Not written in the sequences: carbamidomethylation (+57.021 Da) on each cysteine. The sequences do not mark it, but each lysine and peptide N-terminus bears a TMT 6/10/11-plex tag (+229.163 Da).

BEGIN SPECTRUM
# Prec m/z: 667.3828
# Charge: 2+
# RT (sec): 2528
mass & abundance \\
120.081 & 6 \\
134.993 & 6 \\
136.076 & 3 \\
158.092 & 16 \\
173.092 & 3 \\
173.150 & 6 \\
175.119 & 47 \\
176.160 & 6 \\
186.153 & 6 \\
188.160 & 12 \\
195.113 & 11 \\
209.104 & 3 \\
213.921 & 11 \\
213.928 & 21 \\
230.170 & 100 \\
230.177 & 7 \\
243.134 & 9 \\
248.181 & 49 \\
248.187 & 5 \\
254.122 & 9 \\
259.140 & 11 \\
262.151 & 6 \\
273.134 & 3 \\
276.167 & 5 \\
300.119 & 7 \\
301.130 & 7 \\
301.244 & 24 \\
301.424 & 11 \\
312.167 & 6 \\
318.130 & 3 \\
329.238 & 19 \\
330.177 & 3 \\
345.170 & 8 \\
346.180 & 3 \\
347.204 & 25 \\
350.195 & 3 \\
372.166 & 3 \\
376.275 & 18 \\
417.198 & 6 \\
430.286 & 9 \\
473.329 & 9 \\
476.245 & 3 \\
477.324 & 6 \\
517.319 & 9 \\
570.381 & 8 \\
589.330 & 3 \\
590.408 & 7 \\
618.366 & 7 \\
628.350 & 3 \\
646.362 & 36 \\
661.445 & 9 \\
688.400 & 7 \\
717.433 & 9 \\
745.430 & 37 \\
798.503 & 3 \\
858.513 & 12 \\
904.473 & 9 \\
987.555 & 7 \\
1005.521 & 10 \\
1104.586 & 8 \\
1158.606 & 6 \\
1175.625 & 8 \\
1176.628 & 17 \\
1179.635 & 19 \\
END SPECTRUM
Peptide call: VTSEVLEATR (almost certain, 99%)
Theoretical neutral mass: 1332.7452 Da; Precursor error: +4.4 ppm; Explained intensity: 56%; Bonds covered: 9 of 9; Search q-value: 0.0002; Protein match: PALM2-AKAP2 fusion protein (Pakap, O54931); Protein positions: 1054-1063; Species: Mus musculus; Observed mass: 1332.751 Da
Marked peaks: 158.092 y1-NH3; 175.119 y1; 230.170 intact tag; 259.140 y2-NH3; 276.167 y2; 300.119 internal TSE-H2O; 301.244 a1; 318.130 internal TSE; 329.238 b1; 330.177 y3-NH3; 347.204 y3; 417.198 internal TSEV; 430.286 b2; 476.245 y4; 517.319 b3; 589.330 y5; 618.366 a4; 628.350 b4-H2O; 646.362 b4; 688.400 y6; 717.433 a5; 745.430 b5; 858.513 b6; 904.473 y8; 987.555 b7; 1005.521 y9

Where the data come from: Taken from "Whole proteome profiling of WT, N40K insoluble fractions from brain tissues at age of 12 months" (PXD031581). This sample is of Mus musculus origin. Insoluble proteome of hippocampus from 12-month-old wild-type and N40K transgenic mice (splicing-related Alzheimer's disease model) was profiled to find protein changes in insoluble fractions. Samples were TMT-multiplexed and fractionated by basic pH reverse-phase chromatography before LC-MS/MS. Hippocampus extracted with RIPA; insoluble pellet in 8 M urea/2% SDS, in-gel digestion, TMT labeling, basic pH RP-HPLC into 80 fractions, 2.5 h C18 nanoLC gradient, Q Exactive HF data-dependent MS/MS. Recorded for this sample: run type: fraction series; material: hippocampus; time: 12 months of age; extract: RIPA-insoluble fraction (8 M urea, 2% SDS); tmt mix: wild type and N40K transgenic; fraction: 36. The sample was digested using trypsin. Peptides were fragmented with HCD and the spectra were recorded on Q Exactive HF.